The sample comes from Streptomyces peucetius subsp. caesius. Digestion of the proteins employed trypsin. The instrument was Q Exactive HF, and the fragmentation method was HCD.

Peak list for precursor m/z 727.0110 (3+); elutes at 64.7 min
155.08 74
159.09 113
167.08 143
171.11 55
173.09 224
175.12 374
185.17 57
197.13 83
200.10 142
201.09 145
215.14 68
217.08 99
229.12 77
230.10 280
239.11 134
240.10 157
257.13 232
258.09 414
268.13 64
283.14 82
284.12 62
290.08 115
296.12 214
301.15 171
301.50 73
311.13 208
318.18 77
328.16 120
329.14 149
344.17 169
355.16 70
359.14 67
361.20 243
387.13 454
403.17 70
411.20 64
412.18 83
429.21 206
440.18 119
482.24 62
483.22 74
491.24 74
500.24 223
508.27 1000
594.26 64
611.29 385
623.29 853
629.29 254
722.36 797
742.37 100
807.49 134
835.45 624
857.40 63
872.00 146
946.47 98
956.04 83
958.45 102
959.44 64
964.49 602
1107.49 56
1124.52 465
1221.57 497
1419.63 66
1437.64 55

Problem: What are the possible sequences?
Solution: TAQQAEIDTPC(cam)ELVDFWR, probability 0.99

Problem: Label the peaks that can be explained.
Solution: 155.08 is b2-H2O, 159.09 is imm(W), 173.09 is b2, 175.12 is y1, 200.10 is internal-AQ, 201.09 is internal-AE, 217.08 is internal-DT, 229.12 is internal-ID, 230.10 is internal-PC(cam)-CO, 257.13 is internal-QQ, 258.09 is internal-PC(cam), 283.14 is b3-H2O, 284.12 is b3-NH3, 290.08 is internal-C(cam)E, 301.15 is b3, 311.13 is internal-QAE-H2O, 328.16 is internal-AQQ, 329.14 is internal-QAE, 344.17 is y2-NH3, 359.14 is internal-TPC(cam), 361.20 is y2, 387.13 is internal-PC(cam)E, 403.17 is internal-C(cam)EL, 411.20 is b4-H2O, 412.18 is b4-NH3, 429.21 is b4, 482.24 is b5-H2O, 483.22 is b5-NH3, 491.24 is y3-NH3, 508.27 is y3, 611.29 is y9 2+, 623.29 is y4, 629.29 is b6, 722.36 is y5, 742.37 is b7, 835.45 is y6, 857.40 is b8, 946.47 is y7-H2O, 958.45 is b9, 964.49 is y7, 1107.49 is y8-NH3, 1124.52 is y8, 1221.57 is y9, 1419.63 is y11-H2O, 1437.64 is y11